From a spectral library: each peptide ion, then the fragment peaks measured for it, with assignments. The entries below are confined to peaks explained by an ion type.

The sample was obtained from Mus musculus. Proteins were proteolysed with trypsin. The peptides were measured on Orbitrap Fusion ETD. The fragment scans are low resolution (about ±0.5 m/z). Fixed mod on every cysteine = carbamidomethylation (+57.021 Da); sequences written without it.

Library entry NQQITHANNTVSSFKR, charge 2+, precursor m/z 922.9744
624.34 572 y(5)
681.51 311 y(12)^2+
704.45 295 b(6)-H2O
705.42 492 y(6)-H2O or b(6)-NH3
722.38 282 b(6)
723.50 345 y(6)
793.48 605 b(7)
802.24 414 y(14)^2+
866.04 350 y(15)^2+
914.21 603 precursor-H2O^2+
1052.42 403 y(9)
1123.54 946 y(10)
1124.56 409 y(10) isotope
1260.64 954 y(11)
1261.61 680 y(11) isotope
1361.67 999 y(12)
1362.63 754 y(12) isotope
Confidence in the match: 0.99

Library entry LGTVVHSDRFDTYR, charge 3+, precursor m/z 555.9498
244.13 166 a(3)
438.99 350 y(3)
452.38 132 b(5)-H2O
465.70 143 y(11)^3+
499.43 571 y(12)^3+
530.42 262 y(8)^2+
549.86 454 precursor-H2O^3+
598.94 764 y(9)^2+
648.48 999 y(10)^2+
697.71 342 y(11)^2+
748.58 366 y(12)^2+
776.99 505 y(13)^2+
Confidence in the match: 0.99

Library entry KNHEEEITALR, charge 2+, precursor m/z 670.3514
549.34 301 y(9)^2+
606.37 575 y(10)^2+
661.70 999 precursor-H2O^2+
702.38 120 y(6)
831.38 239 y(7)
832.48 97 y(7) isotope
960.42 211 y(8)
1097.50 246 y(9)
1098.53 120 y(9) isotope
Confidence in the match: 0.95
Alternatives: KNHEEEVSVLR - 0.05